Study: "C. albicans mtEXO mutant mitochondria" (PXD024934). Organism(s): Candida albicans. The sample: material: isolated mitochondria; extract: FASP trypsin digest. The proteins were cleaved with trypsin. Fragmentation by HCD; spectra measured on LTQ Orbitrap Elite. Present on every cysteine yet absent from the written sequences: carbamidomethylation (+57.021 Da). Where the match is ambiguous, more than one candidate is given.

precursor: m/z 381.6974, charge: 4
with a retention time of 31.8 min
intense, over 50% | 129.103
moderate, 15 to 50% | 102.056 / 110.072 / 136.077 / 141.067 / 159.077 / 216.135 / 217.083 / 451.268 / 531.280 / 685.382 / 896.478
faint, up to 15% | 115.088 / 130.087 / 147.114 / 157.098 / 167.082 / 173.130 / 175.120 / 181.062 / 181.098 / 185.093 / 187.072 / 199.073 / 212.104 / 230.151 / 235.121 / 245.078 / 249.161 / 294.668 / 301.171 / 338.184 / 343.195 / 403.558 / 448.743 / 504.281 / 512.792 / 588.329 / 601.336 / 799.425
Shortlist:
  ADEPSKPNPHLYR: 99%
Chemical formula: C67H102N20O21
Calculated monoisotopic mass: 1522.7528 Da
Error: +5.0 ppm
Matched intensity: 59%
Bonds covered: 10 of 12
Organism: Candida albicans
Precursor neutral mass: 1522.760 Da
Order not shown by the fragments: A1-D2, P4-S5
Peak identities: [(102.056, "immonium E"), (110.072, "immonium H"), (136.077, "immonium Y"), (157.098, "int(PS-CO)"), (159.077, "a2"), (167.082, "int(PS-H2O)"), (175.120, "y1"), (185.093, "int(PS)"), (187.072, "b2"), (212.104, "int(PN)"), (216.135, "int(SK)"), (217.083, "int(DE-CO)"), (235.121, "int(PH)"), (245.078, "int(DE)"), (294.668, "y4++"), (338.184, "y2"), (343.195, "y5++"), (403.558, "y10+++"), (448.743, "y7++"), (451.268, "y3"), (504.281, "y8-NH3++"), (512.792, "y8++"), (588.329, "y4"), (685.382, "y5"), (799.425, "y6"), (896.478, "y7")]